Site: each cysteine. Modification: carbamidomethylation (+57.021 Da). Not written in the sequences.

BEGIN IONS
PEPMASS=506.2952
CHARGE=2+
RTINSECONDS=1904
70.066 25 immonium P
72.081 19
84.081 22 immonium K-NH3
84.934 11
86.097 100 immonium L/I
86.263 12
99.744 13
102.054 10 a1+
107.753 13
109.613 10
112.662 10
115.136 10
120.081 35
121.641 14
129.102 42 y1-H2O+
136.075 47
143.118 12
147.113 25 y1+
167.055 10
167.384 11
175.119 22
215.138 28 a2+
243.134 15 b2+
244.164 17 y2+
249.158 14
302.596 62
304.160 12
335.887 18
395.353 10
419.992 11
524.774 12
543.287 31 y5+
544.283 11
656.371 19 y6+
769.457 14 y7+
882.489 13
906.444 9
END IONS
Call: ELLIGQNPK - 0.99
PTMs: none
Molecular formula: C45H78N12O14
Monoisotopic mass: 1010.5760 Da
Precursor error: -0.2 ppm
Bond coverage: 5 of 8
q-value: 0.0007
From protein: AB hydrolase-1 domain-containing protein (ASPBRDRAFT_29694, A0A1L9UM03)
Protein positions: 172-180
Protein's organism: Aspergillus brasiliensis
Observed mass: 1010.576 Da

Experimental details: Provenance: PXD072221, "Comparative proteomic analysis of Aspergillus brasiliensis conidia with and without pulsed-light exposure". Sample from Aspergillus brasiliensis CBS 101740. The sample: strain: CBS 101740; material: conidia; treatment: untreated control; dose: 0 J/cm2. Proteins were subjected to digestion with trypsin. Instrument used: Q Exactive HF.